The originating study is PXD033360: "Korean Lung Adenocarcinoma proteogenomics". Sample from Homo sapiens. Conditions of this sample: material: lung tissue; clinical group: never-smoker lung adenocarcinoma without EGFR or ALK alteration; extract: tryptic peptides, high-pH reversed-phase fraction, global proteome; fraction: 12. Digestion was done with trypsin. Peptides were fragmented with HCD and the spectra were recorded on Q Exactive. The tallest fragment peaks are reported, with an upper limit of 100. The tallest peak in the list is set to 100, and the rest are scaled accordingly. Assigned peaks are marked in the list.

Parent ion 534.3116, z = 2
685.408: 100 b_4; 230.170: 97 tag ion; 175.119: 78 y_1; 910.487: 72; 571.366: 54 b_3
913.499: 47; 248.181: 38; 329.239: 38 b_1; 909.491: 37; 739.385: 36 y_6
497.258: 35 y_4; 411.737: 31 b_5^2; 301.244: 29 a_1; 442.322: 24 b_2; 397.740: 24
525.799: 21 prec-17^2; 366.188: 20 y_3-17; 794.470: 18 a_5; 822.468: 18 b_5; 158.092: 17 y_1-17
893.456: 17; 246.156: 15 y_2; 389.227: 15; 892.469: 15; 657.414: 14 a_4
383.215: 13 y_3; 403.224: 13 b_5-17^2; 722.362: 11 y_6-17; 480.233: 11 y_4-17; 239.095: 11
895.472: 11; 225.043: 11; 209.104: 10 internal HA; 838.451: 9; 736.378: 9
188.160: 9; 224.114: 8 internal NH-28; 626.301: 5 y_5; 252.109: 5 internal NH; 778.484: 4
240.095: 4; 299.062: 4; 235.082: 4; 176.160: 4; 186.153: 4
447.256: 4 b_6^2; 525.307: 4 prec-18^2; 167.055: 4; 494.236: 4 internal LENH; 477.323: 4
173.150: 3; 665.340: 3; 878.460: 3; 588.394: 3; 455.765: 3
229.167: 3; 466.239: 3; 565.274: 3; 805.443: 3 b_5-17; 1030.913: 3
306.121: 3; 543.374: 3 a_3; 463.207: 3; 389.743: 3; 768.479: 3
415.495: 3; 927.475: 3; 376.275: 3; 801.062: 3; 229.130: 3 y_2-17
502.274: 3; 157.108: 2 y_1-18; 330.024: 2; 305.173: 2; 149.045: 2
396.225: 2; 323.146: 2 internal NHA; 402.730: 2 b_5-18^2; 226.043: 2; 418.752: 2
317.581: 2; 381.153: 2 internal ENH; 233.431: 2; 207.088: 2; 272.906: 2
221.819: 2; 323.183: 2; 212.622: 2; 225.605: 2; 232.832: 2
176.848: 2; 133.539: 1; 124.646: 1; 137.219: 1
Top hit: [+229.1629]-VLENHAR
Posterior probability: 99%
Close rivals: none
PTMs: a TMT 6/10/11-plex tag on the N-terminus; Chemical formula: C43[13C]4H79N14[15N]O13; Error: +0.0 ppm; Explained intensity: 63%; Bond coverage: 6 of 6; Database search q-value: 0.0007; From protein: Protein transport protein Sec31A (SEC31A, O94979); Location: 255-261; Observed mass: 1066.609 Da; Order taken from the database: none